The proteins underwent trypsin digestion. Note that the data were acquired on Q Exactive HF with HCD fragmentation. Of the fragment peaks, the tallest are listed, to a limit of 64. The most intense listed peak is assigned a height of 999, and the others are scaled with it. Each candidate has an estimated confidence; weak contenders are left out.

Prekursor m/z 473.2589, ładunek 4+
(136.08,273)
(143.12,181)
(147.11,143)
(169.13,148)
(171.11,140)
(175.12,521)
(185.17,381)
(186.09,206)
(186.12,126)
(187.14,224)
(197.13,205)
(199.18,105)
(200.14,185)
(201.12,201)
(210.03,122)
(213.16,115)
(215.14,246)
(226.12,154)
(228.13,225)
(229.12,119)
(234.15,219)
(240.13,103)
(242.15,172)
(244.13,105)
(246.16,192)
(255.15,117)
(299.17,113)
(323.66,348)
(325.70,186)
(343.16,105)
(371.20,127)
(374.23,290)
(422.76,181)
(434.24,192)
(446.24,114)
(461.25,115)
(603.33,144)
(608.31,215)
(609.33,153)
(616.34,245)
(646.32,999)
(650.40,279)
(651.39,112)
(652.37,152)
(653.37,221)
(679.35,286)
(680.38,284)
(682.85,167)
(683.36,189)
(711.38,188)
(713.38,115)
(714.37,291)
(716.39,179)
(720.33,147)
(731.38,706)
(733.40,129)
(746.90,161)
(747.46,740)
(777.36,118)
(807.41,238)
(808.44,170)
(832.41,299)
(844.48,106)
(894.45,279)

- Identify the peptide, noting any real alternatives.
  IANVKINDKSQAFNTAR
Chance of being right: 0.99

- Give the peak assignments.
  {"175.12": "y1", "246.16": "y2", "461.25": "y4", "608.31": "y5", "679.35": "y6", "807.41": "y7", "894.45": "y8", "682.85": "y12^2+", "746.90": "y13^2+", "299.17": "b3", "683.36": "y12^2+ 13C"}

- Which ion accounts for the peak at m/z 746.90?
  Identity of m/z 746.90: y13^2+ - the last 13 residues (KINDKSQAFNTAR), charge 2+.

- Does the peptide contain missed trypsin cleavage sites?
  missed=2; after K5 and K9.

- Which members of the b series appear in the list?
  b3.

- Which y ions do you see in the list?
  y1, y2, y4, y5, y6, y7, y8, y12 and y13.